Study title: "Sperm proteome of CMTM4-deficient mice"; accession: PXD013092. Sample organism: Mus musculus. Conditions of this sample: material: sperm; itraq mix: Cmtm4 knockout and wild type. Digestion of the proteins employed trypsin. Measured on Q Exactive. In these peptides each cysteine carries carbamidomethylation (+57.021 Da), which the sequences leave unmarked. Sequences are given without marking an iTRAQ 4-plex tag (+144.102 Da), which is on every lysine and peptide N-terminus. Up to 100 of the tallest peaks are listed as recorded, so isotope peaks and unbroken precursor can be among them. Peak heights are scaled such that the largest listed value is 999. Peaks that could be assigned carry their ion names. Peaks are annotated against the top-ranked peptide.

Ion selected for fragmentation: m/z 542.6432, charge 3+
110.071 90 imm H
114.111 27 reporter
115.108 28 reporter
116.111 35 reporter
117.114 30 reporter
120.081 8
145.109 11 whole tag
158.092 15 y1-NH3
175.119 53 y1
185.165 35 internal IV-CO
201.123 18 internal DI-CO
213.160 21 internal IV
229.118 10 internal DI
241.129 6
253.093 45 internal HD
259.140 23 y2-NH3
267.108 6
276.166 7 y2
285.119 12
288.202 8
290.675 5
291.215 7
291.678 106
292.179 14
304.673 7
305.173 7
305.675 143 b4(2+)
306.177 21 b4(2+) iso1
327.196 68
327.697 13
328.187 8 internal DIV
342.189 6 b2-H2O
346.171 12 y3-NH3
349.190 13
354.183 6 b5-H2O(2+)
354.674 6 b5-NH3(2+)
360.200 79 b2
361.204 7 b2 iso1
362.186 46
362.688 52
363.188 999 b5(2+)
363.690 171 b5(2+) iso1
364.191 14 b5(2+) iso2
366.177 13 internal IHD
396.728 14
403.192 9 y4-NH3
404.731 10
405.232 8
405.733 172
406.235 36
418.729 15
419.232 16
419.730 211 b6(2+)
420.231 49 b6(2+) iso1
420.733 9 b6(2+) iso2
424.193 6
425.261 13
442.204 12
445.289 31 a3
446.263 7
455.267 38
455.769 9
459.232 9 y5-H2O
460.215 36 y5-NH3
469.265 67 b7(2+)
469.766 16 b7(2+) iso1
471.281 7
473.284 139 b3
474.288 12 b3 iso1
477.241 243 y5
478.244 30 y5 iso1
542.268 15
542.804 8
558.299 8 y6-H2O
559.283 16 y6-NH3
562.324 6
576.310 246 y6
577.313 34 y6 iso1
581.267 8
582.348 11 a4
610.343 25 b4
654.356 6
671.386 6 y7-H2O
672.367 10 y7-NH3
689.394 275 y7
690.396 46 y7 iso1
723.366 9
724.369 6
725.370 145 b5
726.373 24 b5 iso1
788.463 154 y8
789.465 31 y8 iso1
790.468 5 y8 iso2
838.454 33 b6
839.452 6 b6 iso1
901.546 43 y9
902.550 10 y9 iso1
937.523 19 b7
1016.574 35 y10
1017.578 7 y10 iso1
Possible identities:
* SQIHDIVLVGGSTR [99%]
Chemical formula: C67[13C]3H120N21[15N]O22 | Monoisotopic mass: 1624.9019 Da | Matched intensity: 83% | Bonds covered: 10 of 13 | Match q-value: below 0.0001 | Protein match: Heat shock cognate 71 kDa protein (Hspa8, P63017) | Location: 329-342 | Organism: Mus musculus | Observed mass: 1624.908 Da | Order taken from the database: S1-Q2, G10-S12